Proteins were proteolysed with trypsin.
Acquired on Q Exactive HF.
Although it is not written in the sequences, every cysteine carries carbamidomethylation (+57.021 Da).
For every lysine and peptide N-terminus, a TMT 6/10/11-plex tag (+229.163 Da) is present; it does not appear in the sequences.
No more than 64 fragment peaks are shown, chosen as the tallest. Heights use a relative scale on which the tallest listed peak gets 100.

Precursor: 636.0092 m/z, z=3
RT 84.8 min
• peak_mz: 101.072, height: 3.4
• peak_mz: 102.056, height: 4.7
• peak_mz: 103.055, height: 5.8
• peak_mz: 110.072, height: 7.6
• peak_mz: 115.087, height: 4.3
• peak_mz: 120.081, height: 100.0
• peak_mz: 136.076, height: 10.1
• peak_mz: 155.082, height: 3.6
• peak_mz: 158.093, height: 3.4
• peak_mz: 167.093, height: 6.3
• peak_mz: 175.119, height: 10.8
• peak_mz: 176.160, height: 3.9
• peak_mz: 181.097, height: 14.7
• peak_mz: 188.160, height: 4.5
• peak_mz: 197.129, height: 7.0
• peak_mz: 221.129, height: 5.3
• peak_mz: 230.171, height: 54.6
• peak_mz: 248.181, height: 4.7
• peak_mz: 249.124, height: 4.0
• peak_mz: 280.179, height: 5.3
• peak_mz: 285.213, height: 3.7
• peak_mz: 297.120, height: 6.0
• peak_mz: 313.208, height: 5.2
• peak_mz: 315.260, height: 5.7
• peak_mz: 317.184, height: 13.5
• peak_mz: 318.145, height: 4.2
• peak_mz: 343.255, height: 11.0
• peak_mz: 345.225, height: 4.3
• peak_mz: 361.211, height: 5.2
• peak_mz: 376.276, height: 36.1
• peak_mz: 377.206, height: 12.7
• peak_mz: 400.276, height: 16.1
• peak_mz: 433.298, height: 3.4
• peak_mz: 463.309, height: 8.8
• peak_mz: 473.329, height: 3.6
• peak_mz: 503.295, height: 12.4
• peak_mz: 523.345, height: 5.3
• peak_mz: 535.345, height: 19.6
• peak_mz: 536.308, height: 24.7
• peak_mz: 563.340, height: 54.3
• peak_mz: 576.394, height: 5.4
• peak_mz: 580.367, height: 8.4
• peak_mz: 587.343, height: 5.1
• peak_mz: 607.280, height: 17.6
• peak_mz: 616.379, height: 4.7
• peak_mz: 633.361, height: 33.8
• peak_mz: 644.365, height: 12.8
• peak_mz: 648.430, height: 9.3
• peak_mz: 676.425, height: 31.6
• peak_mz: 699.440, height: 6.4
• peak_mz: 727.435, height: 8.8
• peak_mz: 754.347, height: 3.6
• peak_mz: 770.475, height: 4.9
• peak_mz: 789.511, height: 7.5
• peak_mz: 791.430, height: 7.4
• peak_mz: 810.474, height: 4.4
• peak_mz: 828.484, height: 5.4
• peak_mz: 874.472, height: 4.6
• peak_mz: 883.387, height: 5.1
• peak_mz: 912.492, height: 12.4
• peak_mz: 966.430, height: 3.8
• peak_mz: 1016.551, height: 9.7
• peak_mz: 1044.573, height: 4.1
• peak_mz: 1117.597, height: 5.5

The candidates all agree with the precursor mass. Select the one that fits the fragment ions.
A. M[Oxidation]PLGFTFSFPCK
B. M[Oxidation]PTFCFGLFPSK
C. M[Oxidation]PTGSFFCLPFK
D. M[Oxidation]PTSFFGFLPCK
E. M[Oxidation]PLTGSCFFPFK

Answer: A
The b and y ion matches total 8 for A, 3 for B, 3 for C, 5 for D and 4 for E.

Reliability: 99%
Peak annotations: 120.081: imm F, 230.171: cleaved tag, 376.276: y1, 633.361: y3, 536.308: y2, 317.184: y3++, 644.365: b4, 377.206: b1, 727.435: b5-CH4SO, 580.367: b4-CH4SO, 791.430: b5, 828.484: b6-CH4SO, 523.345: b3-CH4SO, 587.343: b3, 874.472: b6-H2O